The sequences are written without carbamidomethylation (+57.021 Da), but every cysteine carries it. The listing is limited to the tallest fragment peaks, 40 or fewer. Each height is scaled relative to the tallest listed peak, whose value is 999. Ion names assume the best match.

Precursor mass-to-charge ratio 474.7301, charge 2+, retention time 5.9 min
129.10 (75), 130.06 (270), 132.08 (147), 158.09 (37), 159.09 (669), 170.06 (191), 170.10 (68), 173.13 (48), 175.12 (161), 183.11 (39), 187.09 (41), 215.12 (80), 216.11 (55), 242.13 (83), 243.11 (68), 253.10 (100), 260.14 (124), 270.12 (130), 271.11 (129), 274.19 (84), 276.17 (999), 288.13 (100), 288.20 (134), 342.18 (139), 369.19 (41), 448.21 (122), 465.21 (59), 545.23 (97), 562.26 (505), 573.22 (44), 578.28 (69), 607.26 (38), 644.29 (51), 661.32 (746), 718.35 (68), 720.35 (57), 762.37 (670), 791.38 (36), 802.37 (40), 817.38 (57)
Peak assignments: 175.12 (y1); 276.17 (y2); 448.21 (y4); 562.26 (y5); 661.32 (y6); 762.37 (y7); 288.13 (b2); 158.09 (y1-NH3); 545.23 (y5-NH3); 644.29 (y6-NH3); 270.12 (b2-H2O); 369.19 (b3-H2O); 260.14 (a2); 159.09 (immonium W)
Match: WTVNGDTR
Match confidence: 0.99
Mods: none | Chemical formula: C40H61N13O14 | Theoretical neutral mass: 947.4461 Da | Matched intensity: 67% | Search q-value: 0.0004 | Neutral mass: 947.446 Da | Order taken from the database: G5-D6

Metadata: The digesting enzyme was trypsin. These spectra were measured on Orbitrap Fusion Lumos.